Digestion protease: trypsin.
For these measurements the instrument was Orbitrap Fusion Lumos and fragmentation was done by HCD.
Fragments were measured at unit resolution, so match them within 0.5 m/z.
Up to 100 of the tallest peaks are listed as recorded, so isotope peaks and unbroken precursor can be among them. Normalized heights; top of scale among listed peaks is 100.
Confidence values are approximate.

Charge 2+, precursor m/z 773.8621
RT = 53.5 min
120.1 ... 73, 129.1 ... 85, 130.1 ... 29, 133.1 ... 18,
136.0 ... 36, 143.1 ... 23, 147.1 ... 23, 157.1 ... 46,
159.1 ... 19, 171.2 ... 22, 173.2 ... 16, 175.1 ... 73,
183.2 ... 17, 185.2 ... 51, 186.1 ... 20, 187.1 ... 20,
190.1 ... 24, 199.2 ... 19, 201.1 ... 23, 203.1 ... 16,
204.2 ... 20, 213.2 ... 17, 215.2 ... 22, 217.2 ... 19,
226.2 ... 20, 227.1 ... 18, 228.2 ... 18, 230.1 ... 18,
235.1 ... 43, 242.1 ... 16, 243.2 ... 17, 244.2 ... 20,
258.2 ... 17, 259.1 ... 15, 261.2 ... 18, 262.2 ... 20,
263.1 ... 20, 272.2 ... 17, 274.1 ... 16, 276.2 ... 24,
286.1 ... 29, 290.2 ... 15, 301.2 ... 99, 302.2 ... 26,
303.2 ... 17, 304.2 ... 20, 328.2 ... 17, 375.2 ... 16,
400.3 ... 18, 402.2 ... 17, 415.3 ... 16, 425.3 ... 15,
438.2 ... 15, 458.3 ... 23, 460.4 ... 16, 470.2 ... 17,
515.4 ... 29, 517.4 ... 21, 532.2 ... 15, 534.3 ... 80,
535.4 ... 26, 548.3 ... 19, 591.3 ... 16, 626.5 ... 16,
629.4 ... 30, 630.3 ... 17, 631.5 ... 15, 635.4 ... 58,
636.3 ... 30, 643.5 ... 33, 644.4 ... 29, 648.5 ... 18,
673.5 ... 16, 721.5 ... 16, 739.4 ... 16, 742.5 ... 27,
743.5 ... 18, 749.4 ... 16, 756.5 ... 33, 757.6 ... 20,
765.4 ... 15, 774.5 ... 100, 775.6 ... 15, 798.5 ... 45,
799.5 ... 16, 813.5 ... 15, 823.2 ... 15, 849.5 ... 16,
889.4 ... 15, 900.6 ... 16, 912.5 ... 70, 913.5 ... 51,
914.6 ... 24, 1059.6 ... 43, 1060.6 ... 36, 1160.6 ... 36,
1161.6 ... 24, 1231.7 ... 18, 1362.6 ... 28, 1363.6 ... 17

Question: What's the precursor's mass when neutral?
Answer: By the relation M = (m/z − 1.00728) × 2, M is 1545.710 Da.

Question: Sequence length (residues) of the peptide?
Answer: Length: 13 residues.

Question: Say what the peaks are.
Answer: 175.1 is y1 +R, 290.2 is y2 +D, 534.3 is y4 +PF, 798.5 is y6 +YT, 912.5 is y7 +N, 1059.6 is y8 +F, 1160.6 is y9 +T, 1362.6 is y11 +SD, 185.2 is b2 +LA, 749.4 is b7, 470.2 is b5-H2O, 244.2 is a3, 460.4 is a5, 157.1 is a2 or y1-H2O, 272.2 is b3 or y2-H2O, 635.4 is y5 or b6, 120.1 is imm. F, 136.0 is imm. Y, 535.4 is y4 iso1, 799.5 is y6 iso1, 913.5 is y7 iso1, 1060.6 is y8 iso1, 1161.6 is y9 iso1, 1363.6 is y11 iso1

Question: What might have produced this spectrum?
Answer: LASDTFNYTPFDR
Probability: 99%

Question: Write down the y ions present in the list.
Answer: y1, y2, y4, y6, y7, y8, y9 and y11.

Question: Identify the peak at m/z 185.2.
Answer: m/z 185.2 = b2; the first 2 residues (LA), charge 1+.

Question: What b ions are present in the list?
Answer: b2 and b7.